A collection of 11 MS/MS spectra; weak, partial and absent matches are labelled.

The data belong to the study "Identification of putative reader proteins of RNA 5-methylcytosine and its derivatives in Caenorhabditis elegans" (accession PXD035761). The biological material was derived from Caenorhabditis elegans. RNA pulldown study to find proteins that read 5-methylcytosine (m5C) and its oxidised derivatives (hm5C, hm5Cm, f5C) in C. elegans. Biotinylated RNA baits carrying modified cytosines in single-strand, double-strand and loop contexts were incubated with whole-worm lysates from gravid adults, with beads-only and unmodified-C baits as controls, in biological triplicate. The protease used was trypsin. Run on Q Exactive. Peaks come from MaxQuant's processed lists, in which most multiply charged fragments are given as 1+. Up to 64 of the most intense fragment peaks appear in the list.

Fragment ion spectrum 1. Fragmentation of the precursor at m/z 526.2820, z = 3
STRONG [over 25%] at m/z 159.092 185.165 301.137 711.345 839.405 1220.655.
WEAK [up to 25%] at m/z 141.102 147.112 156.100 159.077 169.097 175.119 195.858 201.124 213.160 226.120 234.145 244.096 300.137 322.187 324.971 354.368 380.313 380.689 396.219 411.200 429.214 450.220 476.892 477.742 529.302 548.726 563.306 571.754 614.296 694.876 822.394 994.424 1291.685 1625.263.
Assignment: unknown

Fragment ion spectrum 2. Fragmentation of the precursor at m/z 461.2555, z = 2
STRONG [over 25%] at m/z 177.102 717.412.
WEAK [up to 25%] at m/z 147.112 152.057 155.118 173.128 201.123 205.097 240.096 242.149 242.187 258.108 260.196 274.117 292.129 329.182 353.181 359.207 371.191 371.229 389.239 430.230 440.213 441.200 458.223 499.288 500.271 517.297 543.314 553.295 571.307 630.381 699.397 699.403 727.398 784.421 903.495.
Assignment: GFSLQELK
Conf.: 98%
Alternative assignments: none in contention
Chemical formula: C42H68N10O13; Calculated monoisotopic mass: 920.4967 Da; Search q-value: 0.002; Organism: Caenorhabditis elegans
Peak identities: 147.112 is y1; 173.128 is SL-28 internal; 177.102 is a2; 201.123 is SL internal; 205.097 is b2; 240.096 is QE-18 internal; 242.149 is LQ internal; 242.187 is y2-18; 258.108 is QE internal; 260.196 is y2; 274.117 is b3-18; 292.129 is b3; 329.182 is SLQ internal; 353.181 is LQE-18 internal; 359.207 is y6^2; 371.191 is LQE internal; 371.229 is y3-18; 389.239 is y3; 458.223 is SLQE internal; 499.288 is y4-18; 500.271 is y4-17; 517.297 is y4; 630.381 is y5; 699.403 is y6-18; 717.412 is y6

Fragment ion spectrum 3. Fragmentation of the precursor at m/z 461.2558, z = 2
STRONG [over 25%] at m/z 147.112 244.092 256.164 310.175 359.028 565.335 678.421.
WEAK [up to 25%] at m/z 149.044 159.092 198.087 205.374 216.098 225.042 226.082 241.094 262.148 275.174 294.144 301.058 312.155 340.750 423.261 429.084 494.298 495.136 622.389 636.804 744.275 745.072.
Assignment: NELLAYAK
Conf.: 45%
Alternative assignments: none in contention
Peak identities: 147.112 is y1; 216.098 is a2; 226.082 is b2-18; 244.092 is b2; 565.335 is y5; 678.421 is y6

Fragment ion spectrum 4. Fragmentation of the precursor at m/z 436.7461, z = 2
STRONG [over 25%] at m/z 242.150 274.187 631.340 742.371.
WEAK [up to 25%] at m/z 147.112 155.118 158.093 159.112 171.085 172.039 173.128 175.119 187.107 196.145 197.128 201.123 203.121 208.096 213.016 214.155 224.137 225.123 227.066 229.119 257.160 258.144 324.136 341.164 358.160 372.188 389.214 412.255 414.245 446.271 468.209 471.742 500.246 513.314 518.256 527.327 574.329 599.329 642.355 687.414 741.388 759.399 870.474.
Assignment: LQIEDVR
Conf.: 98%
Alternative assignments: none in contention
Chemical formula: C37H65N11O13; Calculated monoisotopic mass: 871.4763 Da; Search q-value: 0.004
Peak identities: 158.093 is y1-17; 175.119 is y1; 214.155 is a2; 224.137 is b2-18; 225.123 is b2-17; 242.150 is b2; 257.160 is y2-17; 274.187 is y2; 358.160 is IED internal; 372.188 is y3-17; 389.214 is y3; 500.246 is y4-18; 518.256 is y4; 631.340 is y5; 741.388 is y6-18; 742.371 is y6-17; 759.399 is y6

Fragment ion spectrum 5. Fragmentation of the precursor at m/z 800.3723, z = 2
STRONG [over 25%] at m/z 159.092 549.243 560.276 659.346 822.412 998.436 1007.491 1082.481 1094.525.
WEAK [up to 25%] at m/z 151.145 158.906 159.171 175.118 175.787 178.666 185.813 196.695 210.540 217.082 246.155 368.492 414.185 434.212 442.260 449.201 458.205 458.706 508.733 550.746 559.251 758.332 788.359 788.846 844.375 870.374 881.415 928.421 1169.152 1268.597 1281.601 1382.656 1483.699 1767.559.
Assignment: not identified

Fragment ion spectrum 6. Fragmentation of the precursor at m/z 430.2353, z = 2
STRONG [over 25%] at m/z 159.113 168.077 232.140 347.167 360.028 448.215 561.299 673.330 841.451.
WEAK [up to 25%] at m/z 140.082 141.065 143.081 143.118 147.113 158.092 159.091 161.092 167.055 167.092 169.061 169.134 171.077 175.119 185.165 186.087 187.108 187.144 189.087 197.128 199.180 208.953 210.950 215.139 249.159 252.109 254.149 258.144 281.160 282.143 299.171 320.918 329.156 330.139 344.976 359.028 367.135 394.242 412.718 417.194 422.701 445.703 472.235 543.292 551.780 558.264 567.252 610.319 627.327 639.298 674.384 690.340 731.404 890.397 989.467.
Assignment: QGLSVEAR
Conf.: 55%
Alternative assignments: none in contention
Peak identities: 158.092 is a2; 168.077 is b2-18; 169.061 is b2-17; 175.119 is y1; 186.087 is b2; 258.144 is GLS internal; 281.160 is b3-18; 282.143 is b3-17; 299.171 is b3; 543.292 is y5-18; 561.299 is y5; 674.384 is y6; 731.404 is y7

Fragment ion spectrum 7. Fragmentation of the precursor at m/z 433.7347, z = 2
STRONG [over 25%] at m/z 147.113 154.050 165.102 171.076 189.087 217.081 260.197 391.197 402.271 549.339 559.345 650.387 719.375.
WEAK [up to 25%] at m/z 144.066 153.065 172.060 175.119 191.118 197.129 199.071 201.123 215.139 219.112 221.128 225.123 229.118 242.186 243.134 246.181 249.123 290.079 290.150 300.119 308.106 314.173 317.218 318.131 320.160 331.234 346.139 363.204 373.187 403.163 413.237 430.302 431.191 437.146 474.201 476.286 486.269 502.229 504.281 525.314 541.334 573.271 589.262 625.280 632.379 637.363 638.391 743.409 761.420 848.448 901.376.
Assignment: SETFAALK
Conf.: 98%
Alternative assignments: none in contention
Chemical formula: C39H63N9O13; Calculated monoisotopic mass: 865.4545 Da; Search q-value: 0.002; Organism: Caenorhabditis elegans
Peak identities: 147.113 is y1; 189.087 is a2; 191.118 is FA-28 internal; 199.071 is b2-18; 217.081 is b2; 219.112 is FA internal; 221.128 is TF-28 internal; 242.186 is y2-18; 249.123 is TF internal; 260.197 is y2; 290.150 is FAA internal; 300.119 is b3-18; 318.131 is b3; 320.160 is TFA internal; 331.234 is y3; 391.197 is TFAA internal; 402.271 is y4; 549.339 is y5; 589.262 is b6-18; 632.379 is y6-18; 650.387 is y6; 761.420 is y7-18

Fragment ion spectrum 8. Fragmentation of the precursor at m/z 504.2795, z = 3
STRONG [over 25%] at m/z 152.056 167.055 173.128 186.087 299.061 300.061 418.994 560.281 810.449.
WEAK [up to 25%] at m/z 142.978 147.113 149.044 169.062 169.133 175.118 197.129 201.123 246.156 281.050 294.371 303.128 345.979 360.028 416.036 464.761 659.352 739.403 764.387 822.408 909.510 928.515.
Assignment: SLSSQVVAAHGDIVK
Conf.: 85%
Alternative assignments: none in contention
Chemical formula: C65H111N19O22; Calculated monoisotopic mass: 1509.8151 Da; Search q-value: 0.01; Organism: Caenorhabditis elegans
Peak identities: 147.113 is y1; 173.128 is a2; 201.123 is b2; 303.128 is SSQ internal; 739.403 is y7; 810.449 is y8; 909.510 is y9

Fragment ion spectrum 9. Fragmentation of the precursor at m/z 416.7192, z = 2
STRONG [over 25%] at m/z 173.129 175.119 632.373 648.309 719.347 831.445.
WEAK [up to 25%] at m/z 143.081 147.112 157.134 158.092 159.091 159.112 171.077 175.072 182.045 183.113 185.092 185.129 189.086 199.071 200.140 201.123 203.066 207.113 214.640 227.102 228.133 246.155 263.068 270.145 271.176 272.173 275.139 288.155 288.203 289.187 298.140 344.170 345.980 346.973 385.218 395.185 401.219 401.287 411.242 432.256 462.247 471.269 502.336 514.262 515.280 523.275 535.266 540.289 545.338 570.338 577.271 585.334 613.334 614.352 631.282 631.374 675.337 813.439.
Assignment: LAADTWR
Conf.: 90%
Alternative assignments: none in contention
Chemical formula: C37H57N11O11; Calculated monoisotopic mass: 831.4239 Da; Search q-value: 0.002; Organism: Caenorhabditis elegans
Peak identities: 157.134 is a2; 158.092 is y1-17; 159.091 is immonium W; 175.119 is y1; 185.129 is b2; 344.170 is y2-17; 462.247 is y3; 577.271 is y4; 631.282 is y5-17; 648.309 is y5; 719.347 is y6

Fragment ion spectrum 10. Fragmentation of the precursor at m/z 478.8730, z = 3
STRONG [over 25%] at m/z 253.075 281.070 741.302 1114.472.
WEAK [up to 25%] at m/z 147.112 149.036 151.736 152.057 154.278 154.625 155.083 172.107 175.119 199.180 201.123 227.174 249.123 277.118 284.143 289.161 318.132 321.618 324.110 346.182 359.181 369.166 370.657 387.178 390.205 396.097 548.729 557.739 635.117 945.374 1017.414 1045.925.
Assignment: no reliable match

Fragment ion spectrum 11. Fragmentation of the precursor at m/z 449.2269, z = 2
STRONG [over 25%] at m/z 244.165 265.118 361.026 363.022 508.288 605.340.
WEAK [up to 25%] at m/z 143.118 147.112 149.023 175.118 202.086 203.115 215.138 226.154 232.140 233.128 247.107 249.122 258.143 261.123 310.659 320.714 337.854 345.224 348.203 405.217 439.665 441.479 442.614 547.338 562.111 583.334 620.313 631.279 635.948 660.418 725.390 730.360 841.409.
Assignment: EYPYLGR
Conf.: 90%
Alternative assignments: none in contention
Chemical formula: C42H60N10O12; Calculated monoisotopic mass: 896.4392 Da; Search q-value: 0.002; Organism: Caenorhabditis elegans
Peak identities: 175.118 is y1; 232.140 is y2; 233.128 is YP-28 internal; 261.123 is YP internal; 265.118 is a2; 345.224 is y3; 508.288 is y4; 605.340 is y5